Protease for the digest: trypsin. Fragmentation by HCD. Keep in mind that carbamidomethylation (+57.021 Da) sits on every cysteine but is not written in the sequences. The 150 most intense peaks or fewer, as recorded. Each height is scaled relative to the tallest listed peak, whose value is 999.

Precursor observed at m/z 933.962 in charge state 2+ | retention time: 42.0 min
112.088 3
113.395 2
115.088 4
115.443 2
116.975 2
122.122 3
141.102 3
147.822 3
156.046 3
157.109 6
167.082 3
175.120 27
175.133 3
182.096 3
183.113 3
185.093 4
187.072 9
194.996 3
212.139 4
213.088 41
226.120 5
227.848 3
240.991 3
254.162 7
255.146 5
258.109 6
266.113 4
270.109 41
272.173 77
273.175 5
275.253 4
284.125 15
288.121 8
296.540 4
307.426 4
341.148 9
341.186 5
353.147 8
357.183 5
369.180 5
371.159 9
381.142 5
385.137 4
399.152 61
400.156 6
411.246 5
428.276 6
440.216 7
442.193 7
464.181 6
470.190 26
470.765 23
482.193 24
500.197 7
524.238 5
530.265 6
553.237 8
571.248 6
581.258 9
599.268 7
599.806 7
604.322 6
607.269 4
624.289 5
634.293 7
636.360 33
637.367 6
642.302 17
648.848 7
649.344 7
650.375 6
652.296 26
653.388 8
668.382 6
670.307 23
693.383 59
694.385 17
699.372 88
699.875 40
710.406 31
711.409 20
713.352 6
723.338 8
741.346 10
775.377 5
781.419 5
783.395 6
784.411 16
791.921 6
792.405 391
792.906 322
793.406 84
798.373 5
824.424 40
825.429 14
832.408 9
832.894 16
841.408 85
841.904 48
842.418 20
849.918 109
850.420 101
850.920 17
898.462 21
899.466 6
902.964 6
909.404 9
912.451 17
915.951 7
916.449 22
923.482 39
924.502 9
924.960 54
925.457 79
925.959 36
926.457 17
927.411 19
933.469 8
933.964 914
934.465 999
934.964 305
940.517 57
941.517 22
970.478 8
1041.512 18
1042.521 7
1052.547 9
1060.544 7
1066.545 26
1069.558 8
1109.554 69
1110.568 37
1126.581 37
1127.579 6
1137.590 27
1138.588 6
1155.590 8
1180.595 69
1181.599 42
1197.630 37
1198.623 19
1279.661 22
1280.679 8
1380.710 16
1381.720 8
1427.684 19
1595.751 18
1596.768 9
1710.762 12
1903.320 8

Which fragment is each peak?
112.088 Imm-R-17; 141.102 a2; 157.109 y1-18; 175.120 y1; 185.093 internal-PD-28; 187.072 internal-GQ(deam); 213.088 internal-PD; 226.120 internal-PQ; 254.162 y2-18; 255.146 y2-17; 258.109 internal-AGE; 266.113 b3-18; 270.109 internal-PDG; 272.173 y2; 273.175 y2 M+1; 284.125 b3; 288.121 internal-GQ(deam)T; 341.148 b4; 399.152 internal-PDGQ(deam); 400.156 internal-PDGQ(deam) M+1; 411.246 y3-17; 428.276 y3; 442.193 a5; 470.190 b5; 599.268 internal-PDGQ(deam)TV; 636.360 y5-17; 637.367 y5-17 M+1; 648.848 y12^2+; 649.344 y12^2+ M+1; 652.296 b7-18; 653.388 y5; 670.307 b7; 693.383 y6-17; 694.385 y6-17 M+1; 699.372 y13^2+; 699.875 y13^2+ M+1; 710.406 y6; 711.409 y6 M+1; 713.352 a8; 723.338 b8-18; 741.346 b8; 783.395 y15-18^2+; 792.405 y15^2+; 792.906 y15^2+ M+1; 793.406 y15^2+ M+2; 798.373 b9; 824.424 y7-17; 825.429 y7-17 M+1; 841.408 y16-17^2+; 841.904 y16-17^2+ M+1; 849.918 y16^2+; 850.420 y16^2+ M+1; 850.920 y16^2+ M+2; 909.404 b10-18; 924.960 p-18^2+; 925.457 p-17^2+; 925.959 p-17^2+ M+1; 926.457 p-17^2+ M+2; 927.411 b10; 933.964 p^2+; 934.465 p^2+ M+1; 934.964 p^2+ M+2; 940.517 y8; 941.517 y8 M+1; 1069.558 y9; 1109.554 y10-17; 1126.581 y10; 1127.579 y10 M+1; 1180.595 y11-17; 1181.599 y11-17 M+1; 1197.630 y11; 1198.623 y11 M+1; 1279.661 y12-17; 1380.710 y13-17; 1381.720 y13-17 M+1; 1595.751 b16; 1596.768 b16 M+1

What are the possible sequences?
  APDGQ(deam)TVAGEVMGPQRPR: confident, 99%

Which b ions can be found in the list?
b3, b4, b5, b7, b8, b9, b10 and b16.

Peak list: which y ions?
y1, y2, y3, y5, y6, y8, y9, y10, y11, y12, y13, y15 and y16.

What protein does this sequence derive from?
WD repeat-containing protein 44 (WDR44, Q5JSH3), residues 324 to 341.

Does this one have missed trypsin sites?
No, none.